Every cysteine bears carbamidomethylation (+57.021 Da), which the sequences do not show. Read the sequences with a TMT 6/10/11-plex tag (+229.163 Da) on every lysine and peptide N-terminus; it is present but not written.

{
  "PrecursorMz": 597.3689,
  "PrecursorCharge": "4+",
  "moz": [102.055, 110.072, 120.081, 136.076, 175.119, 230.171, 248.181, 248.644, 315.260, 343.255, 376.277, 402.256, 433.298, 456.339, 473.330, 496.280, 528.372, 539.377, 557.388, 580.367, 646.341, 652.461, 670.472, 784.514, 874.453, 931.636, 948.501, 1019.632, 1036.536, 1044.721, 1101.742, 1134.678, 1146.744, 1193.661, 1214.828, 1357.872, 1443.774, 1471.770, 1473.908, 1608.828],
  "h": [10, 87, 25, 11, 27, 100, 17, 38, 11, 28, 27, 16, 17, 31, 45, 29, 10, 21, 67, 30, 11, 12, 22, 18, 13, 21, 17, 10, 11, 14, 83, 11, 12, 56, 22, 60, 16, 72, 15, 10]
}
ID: ILTINEDGSLGLKTPK
Confidence in the match: confident, 99%
Other possibilities: none in contention
Modifications: only the fixed ones
Molecular formula: C99[13C]12H191N22[15N]3O31
Theoretical neutral mass: 2385.4451 Da
Error: +0.6 ppm
Explained intensity: 48%
Cleavages seen: 12 of 15
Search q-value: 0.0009
Protein: Zinc finger protein 148 (ZNF148, Q9UQR1)
Protein positions: 154-169
Measured neutral mass: 2385.446 Da
Assignments: 102.055 [imm. E]; 230.171 [whole tag]; 315.260 [a1]; 343.255 [b1]; 376.277 [y1]; 456.339 [b2]; 473.330 [y2]; 528.372 [internal GLK]; 539.377 [b3-H2O]; 557.388 [b3]; 652.461 [b4-H2O]; 670.472 [b4]; 784.514 [b5]; 931.636 [y4]; 1044.721 [y5]; 1101.742 [y6]; 1214.828 [y7]; 1473.908 [y10]

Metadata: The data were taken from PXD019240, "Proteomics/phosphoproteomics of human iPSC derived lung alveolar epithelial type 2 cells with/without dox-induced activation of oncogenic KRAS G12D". The sample was obtained from Homo sapiens. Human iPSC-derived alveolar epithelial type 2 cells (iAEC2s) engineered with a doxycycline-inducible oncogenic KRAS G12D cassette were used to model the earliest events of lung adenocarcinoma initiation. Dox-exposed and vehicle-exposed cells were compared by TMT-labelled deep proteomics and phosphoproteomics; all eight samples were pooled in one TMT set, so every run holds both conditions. Sample conditions: strain: iPSC line with NKX2-1 GFP and SFTPC tdTomato reporters; material: iPSC-derived alveolar epithelial type 2 cells; genotype: doxycycline-inducible KRAS G12D in AAVS1; extract: whole proteome; tmt mix: doxycycline vs vehicle. Digestion: trypsin. The mass spectrometer was Q Exactive HF-X. The software merged each recognised isotope cluster into one peak at charge 1.